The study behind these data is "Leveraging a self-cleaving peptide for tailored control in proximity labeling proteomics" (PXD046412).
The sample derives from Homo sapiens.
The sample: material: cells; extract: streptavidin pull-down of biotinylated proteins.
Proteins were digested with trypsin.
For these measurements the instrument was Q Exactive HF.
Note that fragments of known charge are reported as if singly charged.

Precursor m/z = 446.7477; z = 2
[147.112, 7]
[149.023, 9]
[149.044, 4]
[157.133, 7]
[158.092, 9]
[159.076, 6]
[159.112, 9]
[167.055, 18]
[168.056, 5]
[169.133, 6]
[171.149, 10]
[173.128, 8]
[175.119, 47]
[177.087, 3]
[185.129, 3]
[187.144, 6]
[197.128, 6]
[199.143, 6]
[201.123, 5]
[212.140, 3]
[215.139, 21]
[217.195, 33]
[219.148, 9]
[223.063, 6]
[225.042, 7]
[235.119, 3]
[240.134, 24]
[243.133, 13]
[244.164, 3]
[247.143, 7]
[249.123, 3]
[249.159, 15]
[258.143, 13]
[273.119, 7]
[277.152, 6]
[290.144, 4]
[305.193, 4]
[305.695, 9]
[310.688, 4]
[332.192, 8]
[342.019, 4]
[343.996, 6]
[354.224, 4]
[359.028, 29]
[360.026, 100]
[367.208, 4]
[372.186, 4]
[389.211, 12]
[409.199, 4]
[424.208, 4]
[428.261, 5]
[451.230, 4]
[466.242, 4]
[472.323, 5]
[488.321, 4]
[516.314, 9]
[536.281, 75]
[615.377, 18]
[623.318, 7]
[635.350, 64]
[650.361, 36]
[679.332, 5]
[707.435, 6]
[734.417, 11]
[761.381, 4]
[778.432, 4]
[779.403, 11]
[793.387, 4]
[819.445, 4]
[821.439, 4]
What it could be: {"ASVVFVDR": "99%"}
Formula: C40H65N11O12
Precursor mass error: -0.6 ppm
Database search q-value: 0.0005
Source protein: Sec1 family domain-containing protein 2 (SCFD2, Q8WU76)
Position in protein: 267-274
Observed mass: 891.481 Da
Stretches of unproven order: none
Peak labels: 175.119 -> y1+; 290.144 -> y2+; 389.211 -> y3+; 536.281 -> y4+; 635.350 -> y5+; 734.417 -> y6+; 821.439 -> y7+; 159.076 -> b2+; 258.143 -> b3+; 158.092 -> y1-NH3+; 273.119 -> y2-NH3+; 372.186 -> y3-NH3+; 240.134 -> b3-H2O+